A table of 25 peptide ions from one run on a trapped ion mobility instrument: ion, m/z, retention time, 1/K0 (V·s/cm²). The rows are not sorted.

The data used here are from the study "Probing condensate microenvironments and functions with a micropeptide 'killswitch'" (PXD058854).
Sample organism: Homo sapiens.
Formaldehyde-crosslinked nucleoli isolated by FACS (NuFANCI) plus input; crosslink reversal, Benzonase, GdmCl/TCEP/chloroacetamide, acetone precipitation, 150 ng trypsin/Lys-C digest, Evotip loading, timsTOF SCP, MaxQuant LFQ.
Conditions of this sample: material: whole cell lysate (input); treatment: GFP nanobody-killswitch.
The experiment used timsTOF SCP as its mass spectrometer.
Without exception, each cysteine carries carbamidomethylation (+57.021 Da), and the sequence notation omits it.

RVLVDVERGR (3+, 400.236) RT 16.0 min; 1/K0 = 0.746
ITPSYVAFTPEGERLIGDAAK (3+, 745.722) RT 42.9 min; 1/K0 = 1.010
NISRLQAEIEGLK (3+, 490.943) RT 36.1 min; 1/K0 = 0.762
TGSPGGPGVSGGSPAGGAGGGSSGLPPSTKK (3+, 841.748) RT 18.3 min; 1/K0 = 1.078
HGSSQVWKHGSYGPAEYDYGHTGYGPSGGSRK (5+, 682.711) RT 20.8 min; 1/K0 = 0.959
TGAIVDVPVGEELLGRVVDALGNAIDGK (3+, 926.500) RT 64.0 min; 1/K0 = 1.051
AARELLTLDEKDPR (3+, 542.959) RT 24.8 min; 1/K0 = 0.852
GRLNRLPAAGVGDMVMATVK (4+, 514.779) RT 39.5 min; 1/K0 = 0.836
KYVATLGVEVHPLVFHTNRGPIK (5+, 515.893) RT 35.5 min; 1/K0 = 0.815
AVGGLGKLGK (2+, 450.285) RT 17.7 min; 1/K0 = 0.813
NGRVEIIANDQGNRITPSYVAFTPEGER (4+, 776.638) RT 37.8 min; 1/K0 = 1.011
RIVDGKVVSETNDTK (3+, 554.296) RT 13.7 min; 1/K0 = 0.876
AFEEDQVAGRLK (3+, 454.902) RT 23.5 min; 1/K0 = 0.757
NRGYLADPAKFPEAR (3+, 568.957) RT 25.8 min; 1/K0 = 0.849
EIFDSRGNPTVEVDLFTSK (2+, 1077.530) RT 44.8 min; 1/K0 = 1.226
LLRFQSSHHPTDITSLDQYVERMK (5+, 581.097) RT 39.2 min; 1/K0 = 0.855
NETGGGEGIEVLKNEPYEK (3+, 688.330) RT 28.8 min; 1/K0 = 0.949
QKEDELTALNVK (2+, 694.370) RT 25.4 min; 1/K0 = 0.997
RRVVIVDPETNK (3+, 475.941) RT 16.7 min; 1/K0 = 0.784
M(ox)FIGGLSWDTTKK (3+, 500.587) RT 40.6 min; 1/K0 = 0.803
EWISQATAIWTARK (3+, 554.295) RT 42.3 min; 1/K0 = 0.858
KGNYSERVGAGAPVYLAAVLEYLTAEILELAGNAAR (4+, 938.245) RT 65.6 min; 1/K0 = 1.196
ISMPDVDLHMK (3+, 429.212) RT 36.9 min; 1/K0 = 0.745
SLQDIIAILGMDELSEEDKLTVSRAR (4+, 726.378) RT 61.5 min; 1/K0 = 0.967
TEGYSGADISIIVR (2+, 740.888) RT 42.8 min; 1/K0 = 1.006